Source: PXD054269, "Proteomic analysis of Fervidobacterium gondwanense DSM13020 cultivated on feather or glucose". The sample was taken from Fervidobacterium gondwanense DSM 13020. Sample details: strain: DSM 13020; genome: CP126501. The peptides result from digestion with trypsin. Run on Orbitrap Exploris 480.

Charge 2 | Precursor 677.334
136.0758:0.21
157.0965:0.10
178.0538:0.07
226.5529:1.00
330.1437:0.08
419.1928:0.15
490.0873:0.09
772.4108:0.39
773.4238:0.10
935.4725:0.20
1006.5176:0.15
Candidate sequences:
1) SPYAYPVTWGGR (0.90)
Chemical formula: C64H88N16O17
Share of listed intensity explained: 51%
Bond coverage: 3 of 11
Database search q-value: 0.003
Source protein: Peptide/nickel transport system substrate-binding protein (SAMN02745226_00400, A0A1M7S0J8)
Organism: Fervidobacterium gondwanense
Order not shown by the fragments: S1-Y3, P6-R12
Ion assignments: y7 = 772.41, imm(Y) = 136.08, y8 = 935.47, y9 = 1006.52, b4 = 419.19, a2 = 157.10, b3-H2O = 330.14